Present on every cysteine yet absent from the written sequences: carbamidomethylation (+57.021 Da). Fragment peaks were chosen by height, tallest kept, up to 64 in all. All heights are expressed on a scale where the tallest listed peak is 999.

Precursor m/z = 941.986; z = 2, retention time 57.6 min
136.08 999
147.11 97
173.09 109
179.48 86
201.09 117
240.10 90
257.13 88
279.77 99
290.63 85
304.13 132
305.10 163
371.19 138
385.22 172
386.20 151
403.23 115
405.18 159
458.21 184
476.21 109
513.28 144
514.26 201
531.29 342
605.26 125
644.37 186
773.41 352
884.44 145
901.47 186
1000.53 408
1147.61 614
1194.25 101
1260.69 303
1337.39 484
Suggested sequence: GTYTAELFVQEIQQQK (very strong, 99%)
Modifications: none; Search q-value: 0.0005; From protein: TATA-binding protein interacting (TIP20) domain-containing protein (SMACR_07972, A0A8S8ZMD9); Taxon: Sordaria macrospora; Measured neutral mass: 1881.957 Da
Annotation: 147.11 = y1; 403.23 = y3; 531.29 = y4; 644.37 = y5; 773.41 = y6; 901.47 = y7; 1000.53 = y8; 1147.61 = y9; 1260.69 = y10; 385.22 = y3-H2O; 386.20 = y3-NH3; 513.28 = y4-H2O; 514.26 = y4-NH3; 884.44 = y7-NH3; 304.13 = b3-H2O; 405.18 = b4-H2O; 476.21 = b5-H2O; 173.09 = internal TA; 201.09 = internal AE; 371.19 = internal QEI; 136.08 = immonium Y

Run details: The material is from Sordaria macrospora. Sample details: genotype: wild type; medium: SWG medium. Protease: trypsin. Peptides were fragmented with HCD and the spectra were recorded on Q Exactive HF.